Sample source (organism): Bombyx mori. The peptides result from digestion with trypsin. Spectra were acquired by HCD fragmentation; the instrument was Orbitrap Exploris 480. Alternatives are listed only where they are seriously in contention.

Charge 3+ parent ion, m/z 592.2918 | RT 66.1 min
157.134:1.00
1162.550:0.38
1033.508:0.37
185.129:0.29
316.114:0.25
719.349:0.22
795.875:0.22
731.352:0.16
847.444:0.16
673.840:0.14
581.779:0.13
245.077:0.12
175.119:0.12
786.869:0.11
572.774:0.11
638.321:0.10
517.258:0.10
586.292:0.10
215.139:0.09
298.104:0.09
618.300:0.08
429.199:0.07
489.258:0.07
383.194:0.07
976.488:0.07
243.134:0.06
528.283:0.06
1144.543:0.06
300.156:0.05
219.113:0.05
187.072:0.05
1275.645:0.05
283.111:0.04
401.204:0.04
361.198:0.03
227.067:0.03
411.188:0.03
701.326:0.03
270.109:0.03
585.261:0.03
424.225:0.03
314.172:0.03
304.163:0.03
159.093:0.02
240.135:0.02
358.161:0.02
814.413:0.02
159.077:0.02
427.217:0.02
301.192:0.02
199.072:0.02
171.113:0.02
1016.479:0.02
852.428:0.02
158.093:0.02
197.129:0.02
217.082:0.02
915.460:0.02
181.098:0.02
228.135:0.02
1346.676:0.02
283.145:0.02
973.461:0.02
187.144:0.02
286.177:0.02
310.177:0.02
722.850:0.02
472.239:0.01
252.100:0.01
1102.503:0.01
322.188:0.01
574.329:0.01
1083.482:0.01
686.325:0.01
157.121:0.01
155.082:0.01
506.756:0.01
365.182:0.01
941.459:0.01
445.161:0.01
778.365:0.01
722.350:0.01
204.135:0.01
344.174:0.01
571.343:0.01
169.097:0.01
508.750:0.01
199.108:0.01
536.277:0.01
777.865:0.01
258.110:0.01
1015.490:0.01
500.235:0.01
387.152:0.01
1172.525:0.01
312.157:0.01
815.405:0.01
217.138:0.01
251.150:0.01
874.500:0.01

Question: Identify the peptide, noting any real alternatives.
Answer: ALEDAIEGEKTEQWR
Est. probability: 99%
Competing matches: none

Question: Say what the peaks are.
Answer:
* 157.134 = a2
* 1162.550 = y9
* 1033.508 = y8
* 185.129 = b2
* 316.114 = int(EDA)
* 719.349 = y5
* 795.875 = y13^2
* 731.352 = y12^2
* 847.444 = y6
* 673.840 = y11^2
* 581.779 = y9^2
* 245.077 = int(ED)
* 175.119 = y1
* 786.869 = y13-18^2
* 572.774 = y9-18^2
* 638.321 = y10^2
* 517.258 = y8^2
* 586.292 = precursor-18^3
* 215.139 = int(LE-28)
* 298.104 = int(EDA-18)
* 618.300 = y4
* 429.199 = b4
* 489.258 = y3
* 976.488 = y7
* 243.134 = int(LE)
* 1144.543 = y9-18
* 300.156 = int(DAI)
* 187.072 = int(DA)
* 1275.645 = y10
* 401.204 = a4
* 361.198 = y2
* 227.067 = int(ED-18)
* 411.188 = b4-18
* 424.225 = y6^2
* 314.172 = b3
* 159.093 = Imm-W
* 358.161 = int(LED)
* 159.077 = int(DA-28)
* 1016.479 = y8-17
* 158.093 = y1-17
* 217.082 = int(ED-28)
* 1346.676 = y11
* 286.177 = a3
* 722.850 = y12-18^2 M+1
* 472.239 = a5
* 722.350 = y12-18^2
* 344.174 = y2-17
* 258.110 = int(EQ)
* 1015.490 = y8-18
* 500.235 = b5

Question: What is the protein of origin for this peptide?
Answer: ATP synthase subunit b (Q2F5T4), residues 139 to 153.